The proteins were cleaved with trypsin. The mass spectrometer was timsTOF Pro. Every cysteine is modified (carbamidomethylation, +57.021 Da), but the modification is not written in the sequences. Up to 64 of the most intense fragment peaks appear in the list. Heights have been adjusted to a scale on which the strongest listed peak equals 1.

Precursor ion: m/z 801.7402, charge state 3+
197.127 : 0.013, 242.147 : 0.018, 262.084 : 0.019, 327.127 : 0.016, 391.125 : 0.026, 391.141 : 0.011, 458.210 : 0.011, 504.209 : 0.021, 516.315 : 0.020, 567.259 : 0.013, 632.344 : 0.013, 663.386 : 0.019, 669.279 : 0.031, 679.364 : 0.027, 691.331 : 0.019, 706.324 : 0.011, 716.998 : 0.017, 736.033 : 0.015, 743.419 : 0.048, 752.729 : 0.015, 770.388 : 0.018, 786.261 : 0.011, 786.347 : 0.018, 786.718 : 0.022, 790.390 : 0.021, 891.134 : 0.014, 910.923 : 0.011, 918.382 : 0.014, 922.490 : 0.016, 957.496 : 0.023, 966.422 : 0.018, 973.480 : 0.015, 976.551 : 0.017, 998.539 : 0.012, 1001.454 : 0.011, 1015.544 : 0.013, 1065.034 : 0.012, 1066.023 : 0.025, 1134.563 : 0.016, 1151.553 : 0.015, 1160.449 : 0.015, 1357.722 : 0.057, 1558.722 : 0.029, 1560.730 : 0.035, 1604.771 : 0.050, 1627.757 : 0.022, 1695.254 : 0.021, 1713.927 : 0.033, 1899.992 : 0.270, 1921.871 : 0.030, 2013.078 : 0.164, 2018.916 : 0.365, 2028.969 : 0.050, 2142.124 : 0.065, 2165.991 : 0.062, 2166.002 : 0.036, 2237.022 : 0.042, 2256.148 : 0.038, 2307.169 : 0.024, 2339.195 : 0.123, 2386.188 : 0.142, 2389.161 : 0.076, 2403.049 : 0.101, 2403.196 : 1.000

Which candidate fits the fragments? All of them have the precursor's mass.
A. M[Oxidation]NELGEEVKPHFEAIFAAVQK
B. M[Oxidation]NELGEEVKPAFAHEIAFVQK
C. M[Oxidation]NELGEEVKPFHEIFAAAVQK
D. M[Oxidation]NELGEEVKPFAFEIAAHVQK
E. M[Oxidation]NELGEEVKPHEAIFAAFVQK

Option A. For the b and y ions, the match counts are 17 for A, 13 for B, 15 for C, 13 for D and 14 for E.

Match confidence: high, 99%
Ions assigned: 516.32 -> y5, 663.39 -> y6, 976.55 -> y9, 1357.72 -> y12, 679.36 -> y12++, 743.42 -> y13++, 1713.93 -> y15, 1899.99 -> y17, 2013.08 -> y18, 2142.12 -> y19, 2256.15 -> y20, 752.73 -> y20+++, 262.08 -> b2, 391.13 -> b3, 504.21 -> b4, 918.38 -> b8, 1627.76 -> b14, 1065.03 -> b19++, 998.54 -> y18-NH3++, 327.13 -> b3-CH4SO, 2403.20 -> precursor